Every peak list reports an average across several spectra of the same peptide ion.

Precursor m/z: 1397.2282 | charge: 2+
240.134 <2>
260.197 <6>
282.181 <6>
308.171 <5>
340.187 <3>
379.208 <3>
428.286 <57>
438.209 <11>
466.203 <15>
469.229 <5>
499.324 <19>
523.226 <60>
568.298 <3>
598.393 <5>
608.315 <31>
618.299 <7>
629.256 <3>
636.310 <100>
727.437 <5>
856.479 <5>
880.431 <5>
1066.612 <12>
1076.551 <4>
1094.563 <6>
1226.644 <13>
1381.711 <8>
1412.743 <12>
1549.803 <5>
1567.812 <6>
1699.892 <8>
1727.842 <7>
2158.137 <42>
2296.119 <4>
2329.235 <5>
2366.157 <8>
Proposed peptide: AADAHGIPFTLSTVSVC[Carbamidomethyl]PIEEVAPAIK
Assignment confidence: 99%
Molecular formula: C125H201N31O39S
Monoisotopic mass: 2792.4419 Da
Matched intensity: 98%
Backbone bonds with an ion: 14 of 26
Species: Escherichia coli
Stretches of unproven order: A1-H5, P8-F9, T10-L11, S12-V14, S15-V16, P18-I19, P24-A25, I26-K27
Ions assigned:
y(2) 260.20
y(4) 428.29
y(5) 499.32
y(6) 598.39
y(7) 727.44
y(8) 856.48
y(10) 1066.61
y(11) 1226.64
y(13) 1412.74
y(16) 1699.89
y(20) 2158.14
b(5) 466.20
b(6) 523.23
b(7) 636.31
b(9) 880.43
b(11) 1094.56
b(14) 1381.71
b(16) 1567.81
b(17) 1727.84
b(23) 2366.16
b(7)-H2O 618.30
b(11)-H2O 1076.55
b(16)-H2O 1549.80
a(5) 438.21
a(7) 608.32
int. APA 240.13
int. PAI 282.18
int. HGI 308.17
int. PIE 340.19
int. AHGI 379.21
int. PIEE 469.23
int. PIEEV 568.30

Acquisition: Taxonomy: Escherichia coli. Tandem mass spectra were obtained by HCD.